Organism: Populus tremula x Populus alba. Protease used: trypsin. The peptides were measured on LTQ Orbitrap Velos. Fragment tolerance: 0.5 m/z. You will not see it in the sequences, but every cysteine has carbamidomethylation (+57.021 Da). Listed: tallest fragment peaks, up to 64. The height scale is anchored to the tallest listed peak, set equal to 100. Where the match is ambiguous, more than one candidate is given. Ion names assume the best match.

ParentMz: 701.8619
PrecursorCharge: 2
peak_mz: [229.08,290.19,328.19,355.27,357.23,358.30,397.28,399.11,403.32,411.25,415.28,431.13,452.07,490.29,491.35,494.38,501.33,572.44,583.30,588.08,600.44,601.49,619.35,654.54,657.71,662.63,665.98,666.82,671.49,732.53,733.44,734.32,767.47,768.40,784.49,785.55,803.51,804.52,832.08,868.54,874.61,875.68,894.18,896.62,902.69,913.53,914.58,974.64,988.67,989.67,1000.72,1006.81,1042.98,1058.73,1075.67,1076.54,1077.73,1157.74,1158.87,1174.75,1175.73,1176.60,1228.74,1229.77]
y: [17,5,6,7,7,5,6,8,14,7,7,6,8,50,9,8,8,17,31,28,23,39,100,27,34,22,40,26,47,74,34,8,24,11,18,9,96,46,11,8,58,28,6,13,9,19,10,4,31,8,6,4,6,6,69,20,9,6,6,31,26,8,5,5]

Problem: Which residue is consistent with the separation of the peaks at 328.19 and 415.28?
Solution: Gap 87.09: serine (S), residue mass 87.03.

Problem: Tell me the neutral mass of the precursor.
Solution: That works out to 1401.709 Da: (m/z − 1.00728) × 2.

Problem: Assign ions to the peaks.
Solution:
y2 +DR: 290.19
y3 +L: 403.32
y4 +S: 490.29
y5 +E: 619.35
y6 +I: 732.53
y7 +A: 803.51
y8 +A: 874.61
y9 +N: 988.67
y10 +S: 1075.67
y11 +V: 1174.75
y11 2+: 588.08
b3 +VEV: 328.19
b4 +S: 415.28
b6 +NA: 600.44
b7 +A: 671.49
b8 +I: 784.49
b9 +E: 913.53
b10 +S: 1000.72
b12 +LD: 1228.74
y10-NH3: 1058.73
y11-NH3: 1157.74
b4-H2O: 397.28
b8-NH3: 767.47
b9-NH3: 896.62
a5: 501.33
a6: 572.44
y4 13C: 491.35
y6 13C: 733.44
b8-NH3 13C: 768.40
y7 13C: 804.52
y8 13C: 875.68
b9 13C: 914.58
y9 13C: 989.67
y10 13C: 1076.54
y11 13C: 1175.73

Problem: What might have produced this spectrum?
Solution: VEVSNAAIESLDR, firm

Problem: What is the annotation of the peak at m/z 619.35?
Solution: The ion observed at m/z 619.35 is y5. It represents the last 5 residues (ESLDR), charge 1+.